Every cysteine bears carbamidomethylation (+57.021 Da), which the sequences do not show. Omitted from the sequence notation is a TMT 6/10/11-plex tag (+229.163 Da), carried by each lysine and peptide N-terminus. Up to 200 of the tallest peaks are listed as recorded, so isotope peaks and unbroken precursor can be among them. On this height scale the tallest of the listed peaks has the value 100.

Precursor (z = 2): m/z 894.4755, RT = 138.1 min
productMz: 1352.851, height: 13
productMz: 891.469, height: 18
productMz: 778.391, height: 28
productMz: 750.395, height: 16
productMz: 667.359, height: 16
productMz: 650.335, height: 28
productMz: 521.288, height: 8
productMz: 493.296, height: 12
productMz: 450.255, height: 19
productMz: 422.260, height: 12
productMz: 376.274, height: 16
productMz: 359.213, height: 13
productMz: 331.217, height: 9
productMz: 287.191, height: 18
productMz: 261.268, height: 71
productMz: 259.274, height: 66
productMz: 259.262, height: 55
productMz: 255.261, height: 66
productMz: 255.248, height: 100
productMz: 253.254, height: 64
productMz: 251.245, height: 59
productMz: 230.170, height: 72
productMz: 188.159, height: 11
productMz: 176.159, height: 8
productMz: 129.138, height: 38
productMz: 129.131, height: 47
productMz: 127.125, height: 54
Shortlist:
#1 GYAEQLFEMNK, probability 99%
Mods: only the fixed ones
Molecular formula: C75[13C]8H128N16[15N]2O23S
Monoisotopic mass: 1786.9330 Da
Error: +2.0 ppm
Intensity explained: 41%
Backbone bonds with an ion: 8 of 10
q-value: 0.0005
Measured neutral mass: 1786.936 Da
Matched peaks:
m/z 127.125: reporter
m/z 129.131: reporter
m/z 129.138: reporter
m/z 230.170: tag ion
m/z 287.191: b1
m/z 376.274: y1
m/z 422.260: a2
m/z 450.255: b2
m/z 493.296: a3
m/z 521.288: b3
m/z 650.335: b4
m/z 750.395: y4
m/z 778.391: b5
m/z 891.469: b6

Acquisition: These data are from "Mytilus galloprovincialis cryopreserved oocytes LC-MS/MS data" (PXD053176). Sample origin: Mytilus galloprovincialis. The sample: material: oocytes; multiplexed conditions: seawater control, DMSO 1.5 M, ethylene glycol 1.5 M, each cryoprotectant with flash freezing or monitored slow freezing; fraction: 4. The digestion used trypsin. Source instrument: LTQ Orbitrap Elite.